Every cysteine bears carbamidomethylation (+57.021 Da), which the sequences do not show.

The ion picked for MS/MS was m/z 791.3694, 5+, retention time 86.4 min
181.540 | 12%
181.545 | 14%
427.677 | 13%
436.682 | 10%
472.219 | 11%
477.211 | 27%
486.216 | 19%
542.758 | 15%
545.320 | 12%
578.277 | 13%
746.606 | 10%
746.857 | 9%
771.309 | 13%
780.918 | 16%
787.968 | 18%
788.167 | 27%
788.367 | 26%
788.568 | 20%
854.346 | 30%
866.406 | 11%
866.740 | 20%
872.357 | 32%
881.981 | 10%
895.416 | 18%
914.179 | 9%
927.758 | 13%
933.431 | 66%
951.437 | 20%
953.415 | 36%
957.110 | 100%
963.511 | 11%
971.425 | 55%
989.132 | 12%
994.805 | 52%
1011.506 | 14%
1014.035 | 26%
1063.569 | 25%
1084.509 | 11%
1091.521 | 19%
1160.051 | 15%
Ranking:
  N(+0.98)SVCHTATVIANSFMHCGTTSDQFLRDNLEWLAR	85%
Theoretical neutral mass: 3951.8091 Da; Precursor mass error: +0.4 ppm; Protein match: 26S proteasome non-ATPase regulatory subunit 1 (PSMD1, Q99460); Protein's organism: Homo sapiens
Peak annotations: {"b8-H2O++": 427.677, "b8++": 436.682, "b9-H2O++": 477.211, "b9++": 486.216, "b10++": 542.758, "y4+": 545.320, "b11++": 578.277, "b7+": 771.309, "y12++": 780.918, "precursor-NH3^5": 787.968, "precursor-NH3^5 isotope": 788.167, "precursor-NH3^5 2nd isotope": 788.367, "precursor-NH3^5 3rd isotope": 788.568, "b8-H2O+": 854.346, "y21+++": 866.406, "y21+++ isotope": 866.740, "b8+": 872.357, "y22+++": 895.416, "y23+++": 933.431, "b9-H2O+": 953.415, "y24+++": 957.110, "b9+": 971.425, "y25+++": 994.805, "y17++": 1011.506, "b10+": 1084.509, "y18++": 1091.521, "y19++": 1160.051}

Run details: The sample analysed here came from Homo sapiens. Sample conditions: strain: HCT116; material: cells; genotype: RPN11 biotin-TEV tagged knock-in; treatment: in situ SDA UV crosslinking. The protein sample was treated with trypsin for digestion. What were the spectra measured on? Orbitrap Eclipse.